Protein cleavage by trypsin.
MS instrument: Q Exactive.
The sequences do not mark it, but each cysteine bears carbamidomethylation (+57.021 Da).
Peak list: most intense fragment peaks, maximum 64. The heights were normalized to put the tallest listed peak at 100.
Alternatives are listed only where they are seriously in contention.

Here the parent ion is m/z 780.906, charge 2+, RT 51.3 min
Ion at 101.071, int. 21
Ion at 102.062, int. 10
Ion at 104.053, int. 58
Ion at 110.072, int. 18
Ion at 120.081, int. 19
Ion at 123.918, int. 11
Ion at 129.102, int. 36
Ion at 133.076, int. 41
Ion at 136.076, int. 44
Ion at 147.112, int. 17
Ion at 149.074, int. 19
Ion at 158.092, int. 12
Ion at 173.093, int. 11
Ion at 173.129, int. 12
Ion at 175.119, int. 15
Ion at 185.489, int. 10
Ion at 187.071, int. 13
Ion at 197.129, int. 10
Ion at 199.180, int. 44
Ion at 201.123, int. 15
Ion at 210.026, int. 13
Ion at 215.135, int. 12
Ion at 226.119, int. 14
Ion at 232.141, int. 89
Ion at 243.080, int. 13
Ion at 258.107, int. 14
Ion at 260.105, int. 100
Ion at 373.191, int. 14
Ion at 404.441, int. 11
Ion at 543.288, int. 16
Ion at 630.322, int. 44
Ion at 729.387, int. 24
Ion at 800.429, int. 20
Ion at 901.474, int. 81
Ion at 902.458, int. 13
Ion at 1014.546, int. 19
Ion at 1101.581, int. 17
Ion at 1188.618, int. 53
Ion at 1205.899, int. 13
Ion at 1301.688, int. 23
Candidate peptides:
1. MQLSSLTAVSPVDGR: 0.99
Molecular formula: C65H113N19O23S
Theoretical neutral mass: 1559.7977 Da
Bond coverage: 11 of 14
Precursor neutral mass: 1559.797 Da
Residues the ladder does not order: M1-Q2, P11-D13
Fragment ions: 101.071 (Q immonium), 104.053 (M immonium), 158.092 (y1-NH3), 173.093 (int TA), 173.129 (int LS-CO), 175.119 (y1), 197.129 (int PV), 201.123 (int LS), 232.141 (y2), 243.080 (b2-NH3), 260.105 (b2), 373.191 (b3), 543.288 (y5), 630.322 (y6), 729.387 (y7), 800.429 (y8), 901.474 (y9), 1014.546 (y10), 1101.581 (y11), 1188.618 (y12), 1301.688 (y13)